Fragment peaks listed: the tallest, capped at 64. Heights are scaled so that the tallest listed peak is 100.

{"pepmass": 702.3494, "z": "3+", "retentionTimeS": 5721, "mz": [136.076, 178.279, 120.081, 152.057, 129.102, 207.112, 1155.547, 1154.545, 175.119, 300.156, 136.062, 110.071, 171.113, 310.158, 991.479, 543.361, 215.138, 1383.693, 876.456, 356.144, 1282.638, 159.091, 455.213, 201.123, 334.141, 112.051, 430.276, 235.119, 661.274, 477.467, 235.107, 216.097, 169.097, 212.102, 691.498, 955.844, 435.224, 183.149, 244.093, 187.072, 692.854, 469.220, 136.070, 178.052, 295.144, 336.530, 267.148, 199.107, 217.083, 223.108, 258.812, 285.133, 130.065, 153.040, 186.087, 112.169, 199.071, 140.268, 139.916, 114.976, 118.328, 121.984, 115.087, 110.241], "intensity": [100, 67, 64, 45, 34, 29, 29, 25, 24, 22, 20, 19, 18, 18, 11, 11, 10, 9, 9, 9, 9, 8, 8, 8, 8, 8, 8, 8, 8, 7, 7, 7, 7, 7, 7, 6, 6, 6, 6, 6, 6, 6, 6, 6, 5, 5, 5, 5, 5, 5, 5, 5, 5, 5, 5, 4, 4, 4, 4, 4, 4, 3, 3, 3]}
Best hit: LGEFFQTKYDW[Dioxidation]DLLAAR
Reliability: high, 90%
Close rivals: none close
Mods: dioxidation on W11
Molecular formula: C98H141N23O29
Calculated monoisotopic mass: 2104.0266 Da
Mass error: -0.1 ppm
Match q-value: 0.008
Organism: Mus musculus
Precursor neutral mass: 2104.026 Da
What each peak is:
y1: 175.119
y4: 430.276
y5: 543.361
y7: 876.456
y8: 991.479
y9: 1154.545
y10: 1282.638
y11: 1383.693
b2: 171.113
b3: 300.156
int. GEF: 334.141
immonium F: 120.081
immonium Y: 136.076
immonium W: 159.091
y9 isotope: 1155.547

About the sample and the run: Sample from Mus musculus. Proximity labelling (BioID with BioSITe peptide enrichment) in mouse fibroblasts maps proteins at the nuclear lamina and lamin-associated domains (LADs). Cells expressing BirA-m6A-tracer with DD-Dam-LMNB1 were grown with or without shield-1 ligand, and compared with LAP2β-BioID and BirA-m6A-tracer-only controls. Nuclei isolated, lysed in urea, trypsin digested, biotinylated peptides enriched with anti-biotin antibody (BioSITe), C18 desalted; nanoLC-MS/MS on Orbitrap Fusion Lumos, 95 min gradient, HCD. The protease here was trypsin. How were the ions fragmented? By HCD.